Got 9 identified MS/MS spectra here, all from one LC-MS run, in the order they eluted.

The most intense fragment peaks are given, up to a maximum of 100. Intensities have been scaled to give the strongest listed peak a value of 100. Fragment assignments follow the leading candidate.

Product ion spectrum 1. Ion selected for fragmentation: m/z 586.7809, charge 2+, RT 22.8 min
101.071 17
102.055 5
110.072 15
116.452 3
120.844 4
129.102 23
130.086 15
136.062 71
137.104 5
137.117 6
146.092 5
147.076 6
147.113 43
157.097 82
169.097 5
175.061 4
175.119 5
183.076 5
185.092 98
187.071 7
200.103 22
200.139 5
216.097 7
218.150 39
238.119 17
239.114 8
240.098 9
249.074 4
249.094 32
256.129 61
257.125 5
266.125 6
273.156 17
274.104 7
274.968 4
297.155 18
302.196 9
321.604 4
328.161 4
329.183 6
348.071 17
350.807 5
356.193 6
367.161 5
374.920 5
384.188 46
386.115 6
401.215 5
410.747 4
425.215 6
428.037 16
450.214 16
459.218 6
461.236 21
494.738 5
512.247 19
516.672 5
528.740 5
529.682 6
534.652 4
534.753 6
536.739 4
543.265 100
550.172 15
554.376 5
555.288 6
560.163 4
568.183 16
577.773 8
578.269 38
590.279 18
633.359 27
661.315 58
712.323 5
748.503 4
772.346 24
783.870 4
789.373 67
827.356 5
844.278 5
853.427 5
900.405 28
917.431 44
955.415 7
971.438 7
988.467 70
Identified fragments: 147.113: y(1) +K | 218.150: y(2) +A | 461.236: y(4) +NE | 590.279: y(5) +E | 661.315: y(6) +A | 789.373: y(7) +Q | 917.431: y(8) +Q | 459.218: y(8)++ | 988.467: y(9) +A | 494.738: y(9)++ | 543.265: y(10)++ +P | 185.092: b(2) +SP | 256.129: b(3) +A | 384.188: b(4) +Q | 512.247: b(5) +Q | 712.323: b(7) +AE | 955.415: b(9) +NE | 129.102: y(1)-H2O | 130.086: y(1)-NH3 | 200.139: y(2)-H2O | 329.183: y(3)-H2O | 772.346: y(7)-NH3 | 900.405: y(8)-NH3 | 450.214: y(8)-H2O++ | 971.438: y(9)-NH3 | 534.753: y(10)-NH3++ | 238.119: b(3)-H2O | 367.161: b(4)-NH3 | 157.097: a(2) | 356.193: a(4) | 577.773: p-H2O++ | 578.269: p-NH3++ | 169.097: PA internal | 200.103: AQ internal | 257.125: QQ internal | 297.155: PAQ internal | 328.161: AQQ internal | 425.215: PAQQ internal | 101.071: imm(Q) | 102.055: imm(E)
Potential peptides:
1. SPAQQAENEAK, probability 0.99

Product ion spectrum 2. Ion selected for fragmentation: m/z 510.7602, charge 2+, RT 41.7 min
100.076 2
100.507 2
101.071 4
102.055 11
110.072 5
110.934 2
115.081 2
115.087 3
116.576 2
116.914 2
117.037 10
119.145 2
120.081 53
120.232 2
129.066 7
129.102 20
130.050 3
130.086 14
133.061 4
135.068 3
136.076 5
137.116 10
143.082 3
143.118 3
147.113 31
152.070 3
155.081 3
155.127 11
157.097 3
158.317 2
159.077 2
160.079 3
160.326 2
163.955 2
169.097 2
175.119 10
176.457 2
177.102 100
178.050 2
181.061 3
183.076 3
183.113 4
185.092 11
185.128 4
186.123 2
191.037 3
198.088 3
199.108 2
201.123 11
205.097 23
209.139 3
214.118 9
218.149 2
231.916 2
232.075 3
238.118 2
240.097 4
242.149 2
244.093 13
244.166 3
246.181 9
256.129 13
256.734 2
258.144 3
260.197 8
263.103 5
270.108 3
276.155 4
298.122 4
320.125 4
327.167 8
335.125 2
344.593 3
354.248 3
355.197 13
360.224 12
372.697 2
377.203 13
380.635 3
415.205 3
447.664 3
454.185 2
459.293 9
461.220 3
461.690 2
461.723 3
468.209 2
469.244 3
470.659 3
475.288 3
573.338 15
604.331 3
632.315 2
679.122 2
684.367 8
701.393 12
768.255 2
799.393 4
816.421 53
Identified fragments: 147.113: y(1) +K | 246.181: y(2) +V | 360.224: y(3) +N | 459.293: y(4) +V | 573.338: y(5) +N | 701.393: y(6) +Q | 816.421: y(7) +D | 205.097: b(2) +GF | 320.125: b(3) +D | 129.102: y(1)-H2O | 130.086: y(1)-NH3 | 684.367: y(6)-NH3 | 799.393: y(7)-NH3 | 177.102: a(2) | 186.123: NV-CO internal | 214.118: NV internal | 244.093: DQ internal | 263.103: FD internal | 101.071: imm(Q) | 120.081: imm(F)
Potential peptides:
1. GFDQNVNVK, probability 0.99

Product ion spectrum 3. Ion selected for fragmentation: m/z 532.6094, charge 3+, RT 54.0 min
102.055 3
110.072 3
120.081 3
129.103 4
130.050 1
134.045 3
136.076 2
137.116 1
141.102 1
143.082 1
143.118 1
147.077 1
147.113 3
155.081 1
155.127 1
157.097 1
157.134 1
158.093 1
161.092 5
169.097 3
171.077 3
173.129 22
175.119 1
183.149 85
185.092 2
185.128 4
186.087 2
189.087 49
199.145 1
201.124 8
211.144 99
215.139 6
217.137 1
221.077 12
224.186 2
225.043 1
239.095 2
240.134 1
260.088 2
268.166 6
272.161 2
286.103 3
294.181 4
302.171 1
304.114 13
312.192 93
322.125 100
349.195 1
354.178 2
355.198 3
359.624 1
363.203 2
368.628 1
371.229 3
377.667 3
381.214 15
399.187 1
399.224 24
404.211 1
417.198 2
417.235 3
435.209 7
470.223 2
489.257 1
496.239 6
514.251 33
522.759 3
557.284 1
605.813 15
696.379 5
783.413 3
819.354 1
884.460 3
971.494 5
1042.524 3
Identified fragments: 175.119: y(1) +R | 696.379: y(6) | 783.413: y(7) +S | 884.460: y(8) +T | 971.494: y(9) +S | 1042.524: y(10) +A | 557.284: y(11)++ +A | 605.813: y(12)++ +P | 201.124: b(2) +SI | 272.161: b(3) +A | 158.093: y(1)-NH3 | 173.129: a(2) | 110.072: imm(H)
Potential peptides:
1. SIANPAASTSPSLSHR, probability 0.90

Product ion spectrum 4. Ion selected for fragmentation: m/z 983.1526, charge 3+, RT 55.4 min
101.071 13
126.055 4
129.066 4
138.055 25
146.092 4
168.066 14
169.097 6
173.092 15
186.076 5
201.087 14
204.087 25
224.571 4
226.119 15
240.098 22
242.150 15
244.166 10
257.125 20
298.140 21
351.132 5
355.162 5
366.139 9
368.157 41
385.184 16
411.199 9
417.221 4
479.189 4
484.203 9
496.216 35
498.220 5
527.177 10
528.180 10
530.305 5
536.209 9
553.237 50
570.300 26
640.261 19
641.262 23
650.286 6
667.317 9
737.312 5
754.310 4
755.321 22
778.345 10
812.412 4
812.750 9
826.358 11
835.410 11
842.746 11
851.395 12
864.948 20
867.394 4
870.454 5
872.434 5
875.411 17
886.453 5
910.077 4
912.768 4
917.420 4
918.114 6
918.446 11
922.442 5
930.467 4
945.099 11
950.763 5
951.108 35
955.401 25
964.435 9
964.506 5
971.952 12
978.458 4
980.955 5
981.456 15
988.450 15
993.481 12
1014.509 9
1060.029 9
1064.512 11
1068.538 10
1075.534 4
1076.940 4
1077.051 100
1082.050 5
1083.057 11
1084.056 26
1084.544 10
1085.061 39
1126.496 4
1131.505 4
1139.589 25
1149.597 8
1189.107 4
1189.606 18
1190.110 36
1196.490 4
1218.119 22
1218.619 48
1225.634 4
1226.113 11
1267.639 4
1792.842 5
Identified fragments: 417.221: y(3) +QNR | 530.305: y(4) +L | 1139.589: y(9) | 570.300: y(9)++ | 864.948: y(14)++ | 1077.051: y(18)++ | 1189.606: y(20)++ +PQ | 1218.119: y(21)++ +G | 257.125: b(2) +QQ | 385.184: b(3) +Q | 667.317: b(6) +QGP | 1068.538: y(18)-NH3++ | 240.098: b(2)-NH3 | 368.157: b(3)-NH3 | 496.216: b(4)-NH3 | 553.237: b(5)-NH3 | 650.286: b(6)-NH3 | 778.345: b(7)-NH3 | 101.071: a(1) | 411.199: QQGP internal | 1190.110: y(20)++ M+1 | 1218.619: y(21)++ M+1
Potential peptides:
1. QQQQGPQPQAQPHQVQPQQQQLQNR, probability 0.90

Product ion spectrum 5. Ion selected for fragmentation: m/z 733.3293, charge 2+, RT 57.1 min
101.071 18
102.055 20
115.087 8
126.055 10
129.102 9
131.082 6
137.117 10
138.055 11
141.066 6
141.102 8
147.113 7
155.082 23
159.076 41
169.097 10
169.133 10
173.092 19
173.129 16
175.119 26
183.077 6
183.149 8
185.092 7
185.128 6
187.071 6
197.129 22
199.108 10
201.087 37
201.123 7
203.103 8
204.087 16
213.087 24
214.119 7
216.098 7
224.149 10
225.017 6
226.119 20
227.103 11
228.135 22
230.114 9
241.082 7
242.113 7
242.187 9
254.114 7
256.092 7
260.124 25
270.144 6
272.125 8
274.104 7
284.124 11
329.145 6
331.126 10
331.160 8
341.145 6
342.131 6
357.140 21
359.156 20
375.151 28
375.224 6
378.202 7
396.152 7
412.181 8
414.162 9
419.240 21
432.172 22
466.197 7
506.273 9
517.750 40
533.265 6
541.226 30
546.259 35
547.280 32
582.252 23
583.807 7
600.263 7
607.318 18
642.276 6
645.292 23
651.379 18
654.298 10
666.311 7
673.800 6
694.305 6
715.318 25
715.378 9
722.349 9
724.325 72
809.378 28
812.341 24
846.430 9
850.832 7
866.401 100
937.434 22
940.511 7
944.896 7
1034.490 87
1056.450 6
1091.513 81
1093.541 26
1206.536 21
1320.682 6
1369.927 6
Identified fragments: 175.119: y(1) +R | 419.240: y(3) +PF | 506.273: y(4) +S | 607.318: y(5) +T | 722.349: y(6) +D | 809.378: y(7) +S | 866.401: y(8) +G | 937.434: y(9) +A | 1034.490: y(10) +P | 517.750: y(10)++ | 1091.513: y(11) +G | 546.259: y(11)++ | 1206.536: y(12) +D | 654.298: y(13)++ +T | 159.076: b(2) +TG | 260.124: b(3) +T | 375.151: b(4) +D | 432.172: b(5) +G | 600.263: b(7) +PA | 645.292: y(13)-H2O++ | 673.800: y(14)-H2O++ | 141.066: b(2)-H2O | 242.113: b(3)-H2O | 357.140: b(4)-H2O | 414.162: b(5)-H2O | 582.252: b(7)-H2O | 131.082: a(2) | 724.325: p-H2O++ | 141.102: PA-CO internal | 155.082: GP internal | 169.097: PA internal | 185.092: SP internal | 216.098: AGS internal | 226.119: GPA internal | 256.092: GTD-H2O internal | 274.104: GTD internal | 331.126: GTDG internal | 341.145: DGPA internal
Potential peptides:
1. TGTDGPAGSDTSPFR, probability 0.99

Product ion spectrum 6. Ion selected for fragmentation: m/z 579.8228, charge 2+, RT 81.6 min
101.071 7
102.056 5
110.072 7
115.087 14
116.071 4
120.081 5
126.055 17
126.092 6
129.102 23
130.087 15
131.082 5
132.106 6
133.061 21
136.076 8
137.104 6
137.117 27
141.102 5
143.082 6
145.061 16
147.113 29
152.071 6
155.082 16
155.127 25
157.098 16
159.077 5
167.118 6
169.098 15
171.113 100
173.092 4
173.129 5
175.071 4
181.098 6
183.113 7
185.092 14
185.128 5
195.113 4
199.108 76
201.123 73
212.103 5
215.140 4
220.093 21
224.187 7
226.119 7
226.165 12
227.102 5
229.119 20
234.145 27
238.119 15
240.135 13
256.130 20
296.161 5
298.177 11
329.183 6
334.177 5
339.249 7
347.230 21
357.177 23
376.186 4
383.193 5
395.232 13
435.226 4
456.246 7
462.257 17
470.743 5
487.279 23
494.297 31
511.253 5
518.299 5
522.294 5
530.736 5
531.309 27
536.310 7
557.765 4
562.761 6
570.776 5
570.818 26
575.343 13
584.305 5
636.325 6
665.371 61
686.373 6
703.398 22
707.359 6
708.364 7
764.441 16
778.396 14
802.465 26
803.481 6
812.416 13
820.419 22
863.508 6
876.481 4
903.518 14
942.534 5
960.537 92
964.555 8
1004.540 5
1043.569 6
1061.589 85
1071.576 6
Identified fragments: 147.113: y(1) +K | 234.145: y(2) +S | 347.230: y(3) +L | 462.257: y(4) +D | 575.343: y(5) +L | 703.398: y(6) +Q | 802.465: y(7) +V | 903.518: y(8) +T | 960.537: y(9) +G | 1061.589: y(10) +T | 199.108: b(2) +PT | 256.130: b(3) +G | 357.177: b(4) +T | 456.246: b(5) +V | 584.305: b(6) +Q | 812.416: b(8) +LD | 129.102: y(1)-H2O | 130.087: y(1)-NH3 | 686.373: y(6)-NH3 | 942.534: y(9)-H2O | 1043.569: y(10)-H2O | 522.294: y(10)-H2O++ | 181.098: b(2)-H2O | 238.119: b(3)-H2O | 171.113: a(2) | 329.183: a(4) | 570.818: p-H2O++ | 131.082: TG-CO internal | 159.077: TG internal | 173.129: TV-CO internal | 183.113: TV-H2O internal | 201.123: TV internal | 229.119: LD internal | 101.071: imm(Q)
Potential peptides:
1. PTGTVQLDLSK, probability 0.99

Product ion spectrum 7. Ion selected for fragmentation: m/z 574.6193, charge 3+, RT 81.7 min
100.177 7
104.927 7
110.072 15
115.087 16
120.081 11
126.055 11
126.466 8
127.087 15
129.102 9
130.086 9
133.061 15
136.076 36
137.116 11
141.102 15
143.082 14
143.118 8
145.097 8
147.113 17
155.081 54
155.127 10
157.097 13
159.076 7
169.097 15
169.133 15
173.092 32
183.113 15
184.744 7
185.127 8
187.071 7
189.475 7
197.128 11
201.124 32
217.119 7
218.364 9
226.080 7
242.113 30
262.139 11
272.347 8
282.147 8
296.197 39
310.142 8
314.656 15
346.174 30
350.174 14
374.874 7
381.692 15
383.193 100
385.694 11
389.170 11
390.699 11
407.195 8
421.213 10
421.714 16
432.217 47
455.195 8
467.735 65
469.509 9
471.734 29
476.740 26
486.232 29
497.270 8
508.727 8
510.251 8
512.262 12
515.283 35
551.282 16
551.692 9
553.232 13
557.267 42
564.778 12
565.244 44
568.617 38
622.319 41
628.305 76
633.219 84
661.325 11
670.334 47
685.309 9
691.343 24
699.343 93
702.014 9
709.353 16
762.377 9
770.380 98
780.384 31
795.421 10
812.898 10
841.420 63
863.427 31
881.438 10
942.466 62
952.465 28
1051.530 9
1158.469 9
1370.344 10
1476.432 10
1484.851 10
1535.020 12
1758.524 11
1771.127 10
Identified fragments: 147.113: y(1) +K | 262.139: y(2) +D | 486.232: y(4) +SH | 557.267: y(5) +A | 628.305: y(6) +A | 314.656: y(6)++ | 699.343: y(7) +A | 350.174: y(7)++ | 770.380: y(8) +A | 385.694: y(8)++ | 841.420: y(9) +A | 421.213: y(9)++ | 942.466: y(10) +T | 471.734: y(10)++ | 670.334: y(15)++ | 812.898: y(18)++ +GLD | 155.081: b(2) +PG | 383.193: b(4) +LD | 551.282: b(6) +PA | 622.319: b(7) +A | 709.353: b(8) +S | 780.384: b(9) +A | 881.438: b(10) +T | 952.465: b(11) +A | 129.102: y(1)-H2O | 130.086: y(1)-NH3 | 661.325: y(15)-H2O++ | 691.343: b(8)-H2O | 762.377: b(9)-H2O | 863.427: b(10)-H2O | 127.087: a(2) | 568.617: p-H2O+++ | 115.087: AA-CO internal | 141.102: PA-CO internal | 143.082: AA internal | 145.097: AT-CO internal | 159.076: AS internal | 169.097: PA internal | 173.092: AT internal | 110.072: imm(H)
Potential peptides:
1. PGLDPAASATAAAAASHDK, probability 0.99

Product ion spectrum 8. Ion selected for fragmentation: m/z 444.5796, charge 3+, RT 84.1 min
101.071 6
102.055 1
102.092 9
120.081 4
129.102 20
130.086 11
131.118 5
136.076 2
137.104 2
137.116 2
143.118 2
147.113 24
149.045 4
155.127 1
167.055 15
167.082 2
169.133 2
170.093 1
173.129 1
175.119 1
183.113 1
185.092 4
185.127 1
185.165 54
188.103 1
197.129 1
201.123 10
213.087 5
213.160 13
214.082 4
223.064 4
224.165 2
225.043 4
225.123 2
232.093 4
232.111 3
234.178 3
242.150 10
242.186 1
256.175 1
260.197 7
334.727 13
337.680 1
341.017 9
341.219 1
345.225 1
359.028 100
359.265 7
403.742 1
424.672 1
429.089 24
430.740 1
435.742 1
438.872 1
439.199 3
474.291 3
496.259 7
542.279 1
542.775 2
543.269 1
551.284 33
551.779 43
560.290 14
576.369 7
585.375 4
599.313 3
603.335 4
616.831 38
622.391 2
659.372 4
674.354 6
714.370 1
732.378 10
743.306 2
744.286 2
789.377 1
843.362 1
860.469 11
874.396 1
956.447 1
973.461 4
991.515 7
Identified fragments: 147.113: y(1) +K | 260.197: y(2) +L | 359.265: y(3) +V | 474.291: y(4) +D | 603.335: y(5) +E | 732.378: y(6) +E | 860.469: y(7) +K | 430.740: y(7)++ | 991.515: y(8) +M | 496.259: y(8)++ | 560.290: y(9)++ +Q | 616.831: y(10)++ +L | 213.160: b(2) +VL | 341.219: b(3) +Q | 973.461: b(8) | 129.102: y(1)-H2O | 130.086: y(1)-NH3 | 242.186: y(2)-H2O | 714.370: y(6)-H2O | 551.284: y(9)-H2O++ | 551.779: y(9)-NH3++ | 956.447: b(8)-NH3 | 185.165: a(2) | 242.150: LQ internal | 101.071: imm(Q) | 102.055: imm(E)
Potential peptides:
1. VLQMKEEDVLK, probability 0.99

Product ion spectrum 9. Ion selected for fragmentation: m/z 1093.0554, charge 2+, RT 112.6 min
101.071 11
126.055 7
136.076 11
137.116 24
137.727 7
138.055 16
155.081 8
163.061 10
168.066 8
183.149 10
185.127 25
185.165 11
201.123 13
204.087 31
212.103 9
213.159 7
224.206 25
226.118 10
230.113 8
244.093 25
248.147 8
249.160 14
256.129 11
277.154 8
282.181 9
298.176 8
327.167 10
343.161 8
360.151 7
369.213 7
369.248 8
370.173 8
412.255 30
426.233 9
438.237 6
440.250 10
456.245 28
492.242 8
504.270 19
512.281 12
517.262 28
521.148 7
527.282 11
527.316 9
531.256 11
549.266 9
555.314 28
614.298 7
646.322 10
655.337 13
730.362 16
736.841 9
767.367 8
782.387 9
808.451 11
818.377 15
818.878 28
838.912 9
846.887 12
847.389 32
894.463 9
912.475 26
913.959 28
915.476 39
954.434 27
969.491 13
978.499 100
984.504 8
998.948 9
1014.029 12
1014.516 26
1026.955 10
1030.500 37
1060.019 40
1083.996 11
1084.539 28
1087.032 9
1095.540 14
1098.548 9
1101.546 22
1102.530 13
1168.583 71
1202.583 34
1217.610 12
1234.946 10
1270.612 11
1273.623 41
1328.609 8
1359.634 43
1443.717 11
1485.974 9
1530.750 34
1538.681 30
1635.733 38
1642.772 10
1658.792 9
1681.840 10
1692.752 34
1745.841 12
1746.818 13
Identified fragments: 504.270: y(5) | 730.362: y(7) +PE | 915.476: y(9) +GK | 1030.500: y(10) +N[Deamidated] | 1101.546: y(11) +A | 1202.583: y(12) +T | 1273.623: y(13) +A | 1443.717: y(15) +GL | 1530.750: y(16) +S | 1658.792: y(17) +Q | 1745.841: y(18) +S | 978.499: y(20)++ +PL | 1014.029: y(21)++ +A | 230.113: b(3) +ASA | 327.167: b(4) +P | 440.250: b(5) +L | 527.282: b(6) +S | 655.337: b(7) +Q | 912.475: b(10) +SGL | 1270.612: b(14) | 1681.840: b(18) | 201.123: y(2)-H2O | 969.491: y(20)-H2O++ | 212.103: b(3)-H2O | 894.463: b(10)-H2O | 412.255: a(5) | 1084.539: p-NH3++ | 244.093: AN[Deamidated]G internal | 256.129: SAP internal | 282.181: APL internal | 298.176: PLS internal | 360.151: SQSG internal | 369.213: SAPL internal | 426.233: PLSQ internal | 101.071: imm(Q)
Potential peptides:
1. ASAPLSQSGLATAN[Deamidated]GKPEPTSIS, probability 0.99

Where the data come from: Sampled organism(s): Homo sapiens. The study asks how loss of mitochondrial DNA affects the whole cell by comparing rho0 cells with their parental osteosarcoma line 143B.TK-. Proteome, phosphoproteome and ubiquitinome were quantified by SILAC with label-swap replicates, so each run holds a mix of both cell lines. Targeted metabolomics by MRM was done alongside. Sample conditions: material: cells; strain: 143B.TK- and its rho0 derivative (mixed); method: SILAC labelling, Q Exactive; silac mix: rho0 cells versus parental 143B.TK- cells. Fragmentation was carried out by HCD.